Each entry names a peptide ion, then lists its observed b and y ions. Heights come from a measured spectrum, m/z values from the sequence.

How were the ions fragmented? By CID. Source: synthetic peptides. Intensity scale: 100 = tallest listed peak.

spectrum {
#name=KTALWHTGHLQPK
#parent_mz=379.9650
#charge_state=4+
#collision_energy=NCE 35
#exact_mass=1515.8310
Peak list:
122.586 (0.2) y2++
147.113 (2.9) y1
151.097 (0.4) b3++
208.127 (1.4) y5+++
227.134 (3.1) y6+++
230.150 (1.0) b2
243.158 (17.3) y4++
244.166 (19.3) y2
246.475 (1.1) b6+++
260.817 (1.7) y7+++
280.157 (0.4) b7+++
299.164 (0.8) b8+++
300.679 (8.8) b5++
306.503 (17.0) y8+++
311.687 (8.6) y5++
340.198 (5.9) y6++
344.851 (3.5) b9+++
369.208 (11.2) b6++
382.545 (1.4) b10+++
390.722 (25.6) y7++
406.224 (7.6) y10+++
414.271 (4.6) b4
419.732 (25.6) b7++
425.232 (9.6) b11+++
429.903 (26.3) y11+++
448.243 (2.2) b8++
457.582 (38.6) b12+++
459.251 (21.2) y8++
463.586 (100.0) y12+++
485.308 (10.4) y4
516.772 (10.6) b9++
552.291 (22.6) y9++
573.314 (12.6) b10++
600.350 (1.4) b5
608.833 (35.9) y10++
622.367 (1.0) y5
637.344 (5.0) b11++
644.352 (4.1) y11++
679.389 (1.1) y6
737.409 (0.1) b6
780.436 (1.4) y7
838.457 (0.1) b7
895.478 (0.1) b8
917.495 (0.2) y8
1145.621 (0.1) b10
}

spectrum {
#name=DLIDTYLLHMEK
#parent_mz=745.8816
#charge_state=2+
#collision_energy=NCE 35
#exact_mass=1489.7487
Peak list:
229.118 (13.2) b2
276.155 (4.7) y2
342.202 (9.9) b3
385.715 (0.1) y6++
407.196 (29.2) y3
457.229 (7.6) b4
467.247 (1.5) y7++
517.771 (13.9) y8++
544.255 (64.4) y4
558.277 (9.9) b5
575.284 (24.5) y9++
608.308 (4.2) b10++
631.826 (88.7) y10++
657.339 (46.5) y5
688.368 (27.2) y11++
721.340 (13.4) b6
770.423 (44.4) y6
834.424 (25.2) b7
933.486 (52.2) y7
947.508 (16.2) b8
1034.534 (54.8) y8
1084.567 (26.5) b9
1149.561 (100.0) y9
1215.608 (11.8) b10
1262.645 (20.6) y10
1344.650 (16.9) b11
}

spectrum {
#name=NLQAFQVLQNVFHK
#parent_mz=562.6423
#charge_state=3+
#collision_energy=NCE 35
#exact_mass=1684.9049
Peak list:
228.134 (9.7) b2
265.658 (0.1) y4++
284.172 (0.5) y2
322.679 (0.7) y5++
356.193 (5.0) b3
386.709 (0.4) y6++
427.230 (2.7) b4
431.240 (1.2) y3
492.785 (0.7) y8++
530.309 (0.5) y4
574.298 (0.4) b5
644.352 (0.9) y5
665.867 (25.1) y11++
702.357 (0.3) b6
729.896 (100.0) y12++
770.407 (0.8) b13++
772.410 (1.4) y6
786.438 (2.1) y13++
801.425 (0.6) b7
885.494 (0.8) y7
914.509 (0.1) b8
984.562 (0.3) y8
1042.568 (0.1) b9
1112.621 (0.1) y9
1156.611 (0.1) b10
1255.679 (0.1) b11
1259.690 (0.1) y10
1330.727 (0.1) y11
1402.748 (0.1) b12
1458.785 (0.1) y12
}

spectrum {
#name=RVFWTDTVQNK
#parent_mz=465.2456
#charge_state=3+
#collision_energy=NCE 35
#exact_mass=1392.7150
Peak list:
131.081 (0.4) y2++
147.113 (15.1) y1
195.111 (5.3) y3++
202.126 (0.3) b3++
256.177 (2.9) b2
261.156 (6.3) y2
295.166 (14.4) b4++
295.169 (14.4) y5++
345.690 (16.6) b5++
352.682 (11.3) y6++
389.214 (27.7) y3
403.203 (23.1) b6++
403.206 (23.1) y7++
403.245 (23.1) b3
453.727 (100.0) b7++
488.283 (13.7) y4
496.246 (2.3) y8++
503.261 (22.9) b8++
567.291 (17.6) b9++
569.780 (1.3) y9++
589.325 (30.6) b4
589.330 (30.6) y5
619.314 (2.2) y10++
624.312 (31.4) b10++
690.372 (11.5) b5
704.357 (15.7) y6
805.399 (5.1) b6
805.405 (5.1) y7
906.447 (1.9) b7
991.484 (0.1) y8
1005.515 (0.2) b8
1133.574 (0.1) b9
}

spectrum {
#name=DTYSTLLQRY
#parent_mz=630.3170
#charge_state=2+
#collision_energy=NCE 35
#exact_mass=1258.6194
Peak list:
182.081 (2.6) y1
217.082 (2.9) b2
338.182 (26.1) y2
346.708 (0.1) y5++
380.145 (4.0) b3
397.232 (0.2) y6++
440.748 (0.6) y7++
466.241 (40.8) y3
467.177 (13.3) b4
522.280 (46.1) y8++
539.780 (100.0) b9++
568.225 (2.8) b5
572.803 (0.6) y9++
579.325 (45.6) y4
681.309 (19.5) b6
692.409 (17.3) y5
793.457 (13.6) y6
794.393 (25.4) b7
880.489 (17.7) y7
922.452 (11.7) b8
1043.552 (5.1) y8
1078.553 (18.4) b9
}

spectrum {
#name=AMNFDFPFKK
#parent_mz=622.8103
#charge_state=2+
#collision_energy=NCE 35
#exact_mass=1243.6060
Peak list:
203.085 (7.8) b2
275.208 (4.7) y2
317.128 (14.9) b3
391.216 (1.2) y6++
422.276 (5.5) y3
464.196 (9.2) b4
464.750 (5.8) y7++
519.329 (41.3) y4
521.771 (100.0) y8++
579.223 (46.6) b5
587.292 (17.5) y9++
666.397 (92.7) y5
726.292 (10.1) b6
781.424 (50.6) y6
823.344 (1.4) b7
928.493 (37.6) y7
970.413 (4.4) b8
1042.536 (50.7) y8
1098.508 (8.2) b9
1173.576 (0.5) y9
}

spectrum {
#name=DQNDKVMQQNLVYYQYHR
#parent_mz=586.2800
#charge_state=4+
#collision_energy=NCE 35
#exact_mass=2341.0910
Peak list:
175.119 (2.1) y1
201.771 (0.4) y4+++
238.124 (0.4) y3++
244.093 (6.3) b2
256.126 (1.4) y5+++
301.132 (0.8) b5++
302.154 (1.1) y4++
312.178 (1.8) y2
358.136 (2.2) b3
381.198 (1.5) y8+++
383.685 (2.3) y5++
416.187 (2.8) b7++
419.212 (0.9) y9+++
465.217 (6.1) y6++
473.163 (3.1) b4
475.241 (4.1) y3
480.216 (3.0) b8++
504.585 (2.5) y11+++
514.751 (17.9) y7++
544.245 (4.9) b9++
548.265 (15.3) y12+++
571.293 (18.9) y8++
581.287 (0.2) y13+++
601.258 (5.8) b5
601.267 (5.8) b10++
603.300 (5.0) y4
623.986 (5.7) y14+++
628.315 (18.1) y9++
657.809 (7.6) b11++
662.328 (8.0) y15+++
692.344 (13.8) y10++
700.326 (100.0) b6
700.342 (100.0) y16+++
707.343 (6.7) b12++
723.334 (3.9) b17+++
756.373 (14.4) y11++
766.363 (7.4) y5
788.875 (1.9) b13++
821.893 (5.8) y12++
831.367 (2.6) b7
870.406 (1.2) b14++
871.428 (2.0) y13++
929.426 (4.1) y6
934.436 (0.7) b15++
935.475 (0.3) y14++
959.425 (1.1) b8
1028.495 (1.1) y7
1084.497 (0.1) b17++
1087.484 (0.3) b9
1141.579 (0.1) y8
1383.680 (0.1) y10
}

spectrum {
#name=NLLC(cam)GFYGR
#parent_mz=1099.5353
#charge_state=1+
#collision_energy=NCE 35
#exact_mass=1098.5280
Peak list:
341.218 (19.5) b3
395.204 (16.7) y3
501.249 (12.6) b4
542.272 (24.2) y4
558.270 (13.9) b5
599.294 (100.0) y5
705.339 (67.9) b6
759.324 (70.7) y6
868.402 (41.2) b7
872.408 (65.7) y7
925.424 (20.6) b8
985.492 (60.6) y8
}

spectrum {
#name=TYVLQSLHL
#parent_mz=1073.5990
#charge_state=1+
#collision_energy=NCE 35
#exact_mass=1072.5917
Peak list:
364.187 (7.9) b3
382.245 (2.7) y3
469.277 (12.7) y4
477.271 (5.8) b4
597.336 (12.2) y5
605.329 (9.0) b5
692.361 (13.0) b6
710.420 (22.0) y6
805.445 (13.0) b7
809.488 (8.3) y7
942.504 (100.0) b8
972.551 (2.1) y8
}

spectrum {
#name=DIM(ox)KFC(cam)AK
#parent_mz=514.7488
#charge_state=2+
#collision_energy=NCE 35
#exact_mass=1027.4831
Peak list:
147.113 (0.8) y1
218.150 (4.2) y2
229.118 (10.3) b2
263.128 (0.2) y4++
326.162 (0.2) b5++
327.176 (0.9) y5++
376.154 (16.3) b3
378.181 (11.9) y3
400.693 (89.6) y6++
441.696 (2.8) b7++
457.235 (100.0) y7++
504.249 (4.2) b4
525.249 (44.6) y4
651.317 (4.9) b5
653.344 (43.9) y5
800.379 (41.2) y6
811.348 (4.8) b6
882.385 (12.6) b7
913.463 (0.4) y7
}

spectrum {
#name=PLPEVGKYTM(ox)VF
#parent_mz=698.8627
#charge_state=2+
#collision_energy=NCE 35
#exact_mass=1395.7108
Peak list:
211.144 (2.3) b2
265.155 (1.0) y2
308.197 (0.2) b3
412.190 (0.9) y3
431.212 (0.1) y7++
437.239 (3.0) b4
480.747 (0.1) y8++
493.271 (0.1) b9++
513.238 (0.7) y4
536.308 (7.1) b5
545.268 (0.4) y9++
566.789 (3.7) b10++
593.329 (0.9) b6
593.794 (100.0) y10++
616.323 (16.4) b11++
650.336 (2.3) y11++
676.301 (2.3) y5
721.424 (1.4) b7
804.396 (1.1) y6
861.417 (7.3) y7
884.488 (1.0) b8
960.486 (5.0) y8
985.535 (1.6) b9
1089.529 (0.8) y9
1132.571 (2.5) b10
1186.581 (18.1) y10
1231.639 (0.3) b11
1299.665 (0.1) y11
}